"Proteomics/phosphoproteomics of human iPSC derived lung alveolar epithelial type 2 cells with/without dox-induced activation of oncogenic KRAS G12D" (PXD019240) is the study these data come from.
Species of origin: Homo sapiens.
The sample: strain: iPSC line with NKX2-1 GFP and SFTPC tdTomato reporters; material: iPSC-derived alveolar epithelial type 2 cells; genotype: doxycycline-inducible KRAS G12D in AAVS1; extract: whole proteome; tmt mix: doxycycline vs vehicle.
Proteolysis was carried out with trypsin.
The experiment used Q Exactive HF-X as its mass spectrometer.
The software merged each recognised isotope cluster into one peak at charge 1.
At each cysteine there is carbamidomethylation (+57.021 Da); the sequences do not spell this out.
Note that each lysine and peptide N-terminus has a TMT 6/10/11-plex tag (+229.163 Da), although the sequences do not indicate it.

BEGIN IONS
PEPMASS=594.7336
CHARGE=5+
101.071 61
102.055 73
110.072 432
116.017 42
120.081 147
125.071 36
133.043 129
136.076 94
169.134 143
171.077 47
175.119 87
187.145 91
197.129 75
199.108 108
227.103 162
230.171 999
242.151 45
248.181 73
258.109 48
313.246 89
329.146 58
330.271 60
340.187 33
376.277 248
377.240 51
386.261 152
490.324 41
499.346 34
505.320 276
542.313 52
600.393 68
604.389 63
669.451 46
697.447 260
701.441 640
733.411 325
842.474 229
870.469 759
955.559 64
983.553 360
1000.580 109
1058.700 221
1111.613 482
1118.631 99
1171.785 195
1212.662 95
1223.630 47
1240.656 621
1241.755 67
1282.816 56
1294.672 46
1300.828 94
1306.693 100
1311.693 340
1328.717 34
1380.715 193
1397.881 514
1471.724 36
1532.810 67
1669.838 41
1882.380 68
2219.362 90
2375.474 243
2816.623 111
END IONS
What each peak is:
ion	m/z
y1	376.28
y2	505.32
y3	604.39
y4	701.44
y5	1058.70
y6	1171.79
y7	1300.83
y8	1397.88
b1	377.24
b2	490.32
b4	733.41
b5	870.47
b6	983.55
b7	1111.61
b8	1240.66
b9	1311.69
b10	1471.72
b12	1669.84
y7-H2O	1282.82
b8-NH3	1223.63
b9-NH3	1294.67
a5	842.47
a6	955.56
a8	1212.66
int. PV-CO	169.13
int. PV	197.13
int. TP	199.11
int. PE	227.10
int. LQ	242.15
int. QE	258.11
int. QEA	329.15
int. PEL	340.19
int. ELK	600.39
int. PELK	697.45
imm. Q	101.07
imm. E	102.06
imm. H	110.07
imm. F	120.08
imm. C(cam)	133.04
tag ion	230.17
Best hit: FLNEHLQEACTPELKPVEK
Posterior probability: 99%
PTMs: only the fixed ones
Calculated monoisotopic mass: 2968.6301 Da
Precursor error: +0.5 ppm
Bond coverage: 17 of 18
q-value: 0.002
Residues whose order the peaks leave open: N3-E4